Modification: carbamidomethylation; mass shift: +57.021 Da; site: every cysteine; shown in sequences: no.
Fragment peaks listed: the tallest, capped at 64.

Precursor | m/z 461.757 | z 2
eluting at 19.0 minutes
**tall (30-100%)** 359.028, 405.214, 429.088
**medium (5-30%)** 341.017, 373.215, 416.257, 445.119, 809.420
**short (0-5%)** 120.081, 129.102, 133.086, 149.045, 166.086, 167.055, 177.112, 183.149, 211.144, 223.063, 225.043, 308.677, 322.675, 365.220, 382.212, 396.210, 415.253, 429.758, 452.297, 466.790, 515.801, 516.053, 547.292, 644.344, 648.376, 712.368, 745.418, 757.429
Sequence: IPGTKM(ox)IF (0.99)
Elemental formula: C43H71N9O11S
Bond coverage: 4 of 7
Order taken from the database: G3-M6
Peak annotations: Imm-F = 120.081 | y1 = 166.086 | a2 = 183.149 | b2 = 211.144 | b6++ = 322.675 | y7-CH4SO++ = 373.215 | y7-H2O++ = 396.210 | y7++ = 405.214 | precursor-CH4SO++ = 429.758 | b6 = 644.344 | y6 = 712.368 | y7-CH4SO = 745.418 | b7 = 757.429 | y7 = 809.420

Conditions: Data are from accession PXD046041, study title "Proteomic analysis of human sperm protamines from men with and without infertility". Sample: Homo sapiens. The digest was prepared with chymotrypsin. MS used: Orbitrap Fusion Lumos.